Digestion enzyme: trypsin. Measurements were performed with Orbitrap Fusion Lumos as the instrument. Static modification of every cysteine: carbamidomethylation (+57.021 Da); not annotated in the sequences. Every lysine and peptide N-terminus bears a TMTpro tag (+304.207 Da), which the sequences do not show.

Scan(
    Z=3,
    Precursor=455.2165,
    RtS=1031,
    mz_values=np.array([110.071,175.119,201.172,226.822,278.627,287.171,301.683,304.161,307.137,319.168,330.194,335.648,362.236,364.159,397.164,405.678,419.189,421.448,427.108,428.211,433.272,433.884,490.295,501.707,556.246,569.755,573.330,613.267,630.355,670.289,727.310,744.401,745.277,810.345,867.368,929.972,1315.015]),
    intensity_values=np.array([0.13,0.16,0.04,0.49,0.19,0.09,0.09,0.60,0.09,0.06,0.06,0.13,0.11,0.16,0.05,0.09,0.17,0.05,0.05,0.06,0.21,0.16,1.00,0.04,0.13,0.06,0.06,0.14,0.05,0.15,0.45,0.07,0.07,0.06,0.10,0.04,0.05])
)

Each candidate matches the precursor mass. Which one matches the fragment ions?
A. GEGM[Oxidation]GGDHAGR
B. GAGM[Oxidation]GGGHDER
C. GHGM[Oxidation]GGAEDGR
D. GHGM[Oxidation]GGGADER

Result: B, GAGM[Oxidation]GGGHDER.

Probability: 0.99
Assigned peaks:
| m/z | ion |
|---|---|
| 110.071 | immonium H |
| 175.119 | y1 |
| 278.627 | y4++ |
| 304.161 | y2 |
| 307.137 | y5++ |
| 335.648 | y6++ |
| 362.236 | b1 |
| 364.159 | y7++ |
| 419.189 | y3 |
| 433.272 | b2 |
| 433.884 | prec-CH4SO+++ |
| 490.295 | b3 |
| 501.707 | y10++ |
| 556.246 | y4 |
| 573.330 | b4-CH4SO |
| 613.267 | y5 |
| 630.355 | b5-CH4SO |
| 670.289 | y6 |
| 727.310 | y7 |
| 810.345 | y8-CH4SO |
| 867.368 | y9-CH4SO |